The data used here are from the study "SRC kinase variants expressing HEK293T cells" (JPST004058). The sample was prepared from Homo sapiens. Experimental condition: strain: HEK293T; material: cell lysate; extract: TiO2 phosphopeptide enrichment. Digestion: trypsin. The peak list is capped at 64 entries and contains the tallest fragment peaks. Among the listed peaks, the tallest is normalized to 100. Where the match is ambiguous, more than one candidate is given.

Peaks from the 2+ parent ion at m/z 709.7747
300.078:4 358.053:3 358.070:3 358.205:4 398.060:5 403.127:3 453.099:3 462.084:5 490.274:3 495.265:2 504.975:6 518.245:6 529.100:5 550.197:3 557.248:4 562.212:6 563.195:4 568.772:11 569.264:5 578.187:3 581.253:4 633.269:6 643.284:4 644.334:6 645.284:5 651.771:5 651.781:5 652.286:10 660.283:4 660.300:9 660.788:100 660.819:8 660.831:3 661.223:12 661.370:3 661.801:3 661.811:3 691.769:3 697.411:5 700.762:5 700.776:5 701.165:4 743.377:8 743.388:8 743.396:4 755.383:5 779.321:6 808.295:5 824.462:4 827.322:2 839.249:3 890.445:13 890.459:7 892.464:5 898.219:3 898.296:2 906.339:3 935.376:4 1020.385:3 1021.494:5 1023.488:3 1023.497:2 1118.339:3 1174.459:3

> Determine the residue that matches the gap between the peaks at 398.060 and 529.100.
A gap of 131.040 fits methionine (M), residue mass 131.040.

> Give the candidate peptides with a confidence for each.
S[Phospho]DDMFTFHGPGK
Reliability: 0.99
Not ruled out: n/a

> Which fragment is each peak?
m/z 660.788: parent-98(2+)
m/z 890.445: y8
m/z 568.772: y10(2+)
m/z 743.388: y7
m/z 1021.494: y9
m/z 700.776: parent-18(2+)
m/z 529.100: b4
m/z 398.060: b3
m/z 358.205: y4
m/z 300.078: b3-98
m/z 578.187: b5-98
m/z 1020.385: b9-98
m/z 1174.459: b11-98
m/z 495.265: y5

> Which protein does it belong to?
E3 SUMO-protein ligase RanBP2 (RANBP2, P49792), residues 1128 to 1139.

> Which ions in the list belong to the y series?
y4, y5, y7, y8, y9 and y10.

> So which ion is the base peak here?
The peak at m/z 660.788 is assigned to parent-98(2+), which represents the whole peptide after loss of phosphoric acid.

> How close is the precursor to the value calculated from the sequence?
Calculated m/z: 709.7760; error: -1.8 ppm.